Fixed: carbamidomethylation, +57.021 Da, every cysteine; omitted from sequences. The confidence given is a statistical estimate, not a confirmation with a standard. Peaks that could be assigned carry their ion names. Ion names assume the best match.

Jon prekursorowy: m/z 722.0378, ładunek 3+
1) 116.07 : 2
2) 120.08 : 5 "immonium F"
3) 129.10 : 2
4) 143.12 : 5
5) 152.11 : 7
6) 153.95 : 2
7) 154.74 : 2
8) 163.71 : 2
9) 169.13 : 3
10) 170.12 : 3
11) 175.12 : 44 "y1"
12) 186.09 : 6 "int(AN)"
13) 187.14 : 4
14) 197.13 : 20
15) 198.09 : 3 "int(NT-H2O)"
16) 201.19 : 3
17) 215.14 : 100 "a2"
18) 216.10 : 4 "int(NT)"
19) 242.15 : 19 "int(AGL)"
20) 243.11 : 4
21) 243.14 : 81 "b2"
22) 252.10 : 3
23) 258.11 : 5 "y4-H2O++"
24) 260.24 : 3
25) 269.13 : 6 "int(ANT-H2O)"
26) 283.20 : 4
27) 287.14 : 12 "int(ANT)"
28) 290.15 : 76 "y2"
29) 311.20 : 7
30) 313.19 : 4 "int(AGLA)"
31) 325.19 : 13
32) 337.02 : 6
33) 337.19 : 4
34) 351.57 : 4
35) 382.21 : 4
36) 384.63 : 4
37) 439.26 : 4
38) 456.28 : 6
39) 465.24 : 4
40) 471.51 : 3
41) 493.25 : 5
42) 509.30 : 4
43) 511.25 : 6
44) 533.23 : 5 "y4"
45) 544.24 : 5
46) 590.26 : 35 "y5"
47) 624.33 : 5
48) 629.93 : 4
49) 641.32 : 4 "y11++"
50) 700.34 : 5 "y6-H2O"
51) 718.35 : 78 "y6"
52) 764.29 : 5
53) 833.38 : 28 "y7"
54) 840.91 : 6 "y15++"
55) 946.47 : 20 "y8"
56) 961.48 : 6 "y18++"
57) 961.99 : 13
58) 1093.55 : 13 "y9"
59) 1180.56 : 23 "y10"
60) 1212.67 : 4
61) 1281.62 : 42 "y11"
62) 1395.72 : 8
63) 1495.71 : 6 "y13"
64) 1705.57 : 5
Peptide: LEAGLANTITSFIDKGQDDR, probability 0.99
Calculated monoisotopic mass: 2163.0808 Da
Precursor mass error: +5.0 ppm
Bond coverage: 13 of 19
Source protein: Growth/differentiation factor 5 (GDF5, P43026)
Position in protein: 194-213

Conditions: Sample source (organism): Homo sapiens. Digested with trypsin. The method of fragmentation was HCD.